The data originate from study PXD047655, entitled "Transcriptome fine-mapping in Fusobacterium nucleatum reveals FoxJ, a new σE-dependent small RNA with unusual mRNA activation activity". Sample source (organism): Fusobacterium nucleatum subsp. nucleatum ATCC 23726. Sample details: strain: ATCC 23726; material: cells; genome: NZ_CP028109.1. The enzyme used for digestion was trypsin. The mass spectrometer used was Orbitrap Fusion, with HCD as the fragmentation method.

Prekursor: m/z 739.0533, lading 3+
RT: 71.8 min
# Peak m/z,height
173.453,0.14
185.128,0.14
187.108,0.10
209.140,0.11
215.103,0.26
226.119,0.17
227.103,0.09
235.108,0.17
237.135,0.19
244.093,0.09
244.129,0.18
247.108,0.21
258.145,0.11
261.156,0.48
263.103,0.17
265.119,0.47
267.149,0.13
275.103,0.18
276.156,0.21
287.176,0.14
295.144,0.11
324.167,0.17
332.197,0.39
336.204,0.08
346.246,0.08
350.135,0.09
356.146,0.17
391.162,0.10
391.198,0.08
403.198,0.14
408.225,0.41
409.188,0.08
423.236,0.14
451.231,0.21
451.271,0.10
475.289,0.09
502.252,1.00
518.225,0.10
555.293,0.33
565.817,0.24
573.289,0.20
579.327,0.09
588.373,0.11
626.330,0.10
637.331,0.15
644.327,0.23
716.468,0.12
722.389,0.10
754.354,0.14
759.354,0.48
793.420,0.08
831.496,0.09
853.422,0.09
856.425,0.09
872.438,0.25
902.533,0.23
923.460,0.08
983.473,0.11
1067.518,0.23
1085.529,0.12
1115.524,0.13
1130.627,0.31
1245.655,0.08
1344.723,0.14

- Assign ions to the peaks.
  346.246 y3 +AKK | 475.289 y4 +E | 588.373 y5 +I | 716.468 y6 +K | 831.496 y7 +D | 902.533 y8 +A | 1130.627 y10 +PM | 565.817 y10++ | 1245.655 y11 +D | 1344.723 y12 +V | 350.135 b3 +EYG | 1085.529 b10 | 275.103 b2-H2O | 518.225 b5-H2O | 754.354 b7-H2O | 853.422 b8-H2O | 1067.518 b10-H2O | 265.119 a2 | 226.119 int. GVS-H2O | 244.129 int. GVS | 324.167 int. SVH | 336.204 int. VHV | 423.236 int. VSVH | 451.231 int. HVVD

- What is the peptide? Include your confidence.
  EYGVSVHVVDPMADKIEAKK, probability 0.99